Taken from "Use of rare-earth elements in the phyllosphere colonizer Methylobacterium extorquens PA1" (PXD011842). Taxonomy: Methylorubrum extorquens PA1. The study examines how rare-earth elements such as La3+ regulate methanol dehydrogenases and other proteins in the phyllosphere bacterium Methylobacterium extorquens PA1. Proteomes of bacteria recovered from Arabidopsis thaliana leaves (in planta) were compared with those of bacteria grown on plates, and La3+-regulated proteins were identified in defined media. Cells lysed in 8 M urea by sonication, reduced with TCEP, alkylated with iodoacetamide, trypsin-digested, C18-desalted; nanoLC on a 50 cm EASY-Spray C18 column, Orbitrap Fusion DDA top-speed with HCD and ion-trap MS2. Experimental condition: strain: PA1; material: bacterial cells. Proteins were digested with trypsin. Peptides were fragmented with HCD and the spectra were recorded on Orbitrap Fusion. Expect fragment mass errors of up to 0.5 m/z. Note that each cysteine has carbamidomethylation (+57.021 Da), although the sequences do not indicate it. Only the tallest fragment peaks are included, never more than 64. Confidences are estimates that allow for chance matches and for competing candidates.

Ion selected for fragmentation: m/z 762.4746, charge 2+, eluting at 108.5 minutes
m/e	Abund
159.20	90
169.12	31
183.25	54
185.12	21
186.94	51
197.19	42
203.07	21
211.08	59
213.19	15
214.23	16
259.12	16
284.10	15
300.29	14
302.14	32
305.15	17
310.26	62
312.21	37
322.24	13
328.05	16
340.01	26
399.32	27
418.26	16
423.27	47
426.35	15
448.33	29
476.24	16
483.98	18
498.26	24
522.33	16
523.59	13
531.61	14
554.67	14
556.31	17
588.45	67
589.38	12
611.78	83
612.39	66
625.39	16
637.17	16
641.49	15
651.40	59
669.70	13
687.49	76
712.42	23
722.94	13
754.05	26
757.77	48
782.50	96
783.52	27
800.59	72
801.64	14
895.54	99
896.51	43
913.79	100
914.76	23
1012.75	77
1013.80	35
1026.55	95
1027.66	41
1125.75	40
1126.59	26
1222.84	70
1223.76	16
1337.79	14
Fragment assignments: {"y3 +GTK": 305.15, "y4 +L": 418.26, "y6 +GL": 588.45, "y7 +V": 687.49, "y8 +I": 800.59, "y9 +L": 913.79, "y10 +V": 1012.75, "y11 +L": 1125.75, "y12 +P": 1222.84, "b2 +SD": 203.07, "b3 +V": 302.14, "b4 +P": 399.32, "y9-H2O²⁺": 448.33, "b2-H2O": 185.12, "b3-H2O": 284.10, "y6 isotope": 589.38, "y8 isotope": 801.64, "y9 isotope": 914.76, "y10 isotope": 1013.80, "y11 isotope": 1126.59, "y12 isotope": 1223.76}
Leading candidate: SDVPLVLIVGLLGTK [near certain]
Precursor mass error: +0.8 ppm; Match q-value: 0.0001; Neutral mass: 1522.935 Da